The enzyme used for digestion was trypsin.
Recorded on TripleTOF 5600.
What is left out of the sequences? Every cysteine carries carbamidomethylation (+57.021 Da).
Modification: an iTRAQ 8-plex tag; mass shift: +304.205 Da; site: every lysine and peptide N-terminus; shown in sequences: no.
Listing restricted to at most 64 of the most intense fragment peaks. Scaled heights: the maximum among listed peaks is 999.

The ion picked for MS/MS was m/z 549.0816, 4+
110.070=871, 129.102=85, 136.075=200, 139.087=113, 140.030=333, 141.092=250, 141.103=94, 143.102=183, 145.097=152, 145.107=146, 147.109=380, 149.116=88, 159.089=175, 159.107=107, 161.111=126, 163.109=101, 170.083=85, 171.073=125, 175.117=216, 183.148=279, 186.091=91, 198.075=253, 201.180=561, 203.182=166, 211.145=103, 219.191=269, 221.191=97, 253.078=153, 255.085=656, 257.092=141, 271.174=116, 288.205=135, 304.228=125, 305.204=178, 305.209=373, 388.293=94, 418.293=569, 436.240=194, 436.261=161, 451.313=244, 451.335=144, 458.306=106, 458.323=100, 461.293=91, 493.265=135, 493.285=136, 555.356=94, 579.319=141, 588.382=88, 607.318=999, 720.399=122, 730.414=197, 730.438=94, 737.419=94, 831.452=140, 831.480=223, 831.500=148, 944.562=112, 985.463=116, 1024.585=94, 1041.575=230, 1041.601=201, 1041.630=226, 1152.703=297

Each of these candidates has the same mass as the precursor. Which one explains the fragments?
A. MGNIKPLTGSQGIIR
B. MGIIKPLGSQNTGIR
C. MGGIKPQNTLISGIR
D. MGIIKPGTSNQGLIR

A: MGNIKPLTGSQGIIR. Matched fragment ions of the b and y series: 12 for A, 4 for B, 4 for C and 5 for D.

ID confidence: 99%
Peak identities:
b(3)	607.318
b(5)	1152.703
y(8)	831.480
y(1)	175.117
y(10)	1041.601
y(7)	730.414
b(1)	436.261
a(3)	579.319
b(2)	493.265
y(2)	288.205
b(4)	720.399
y(2)-NH3	271.174
y(9)	944.562
y(4)	458.306
y(10)-NH3	1024.585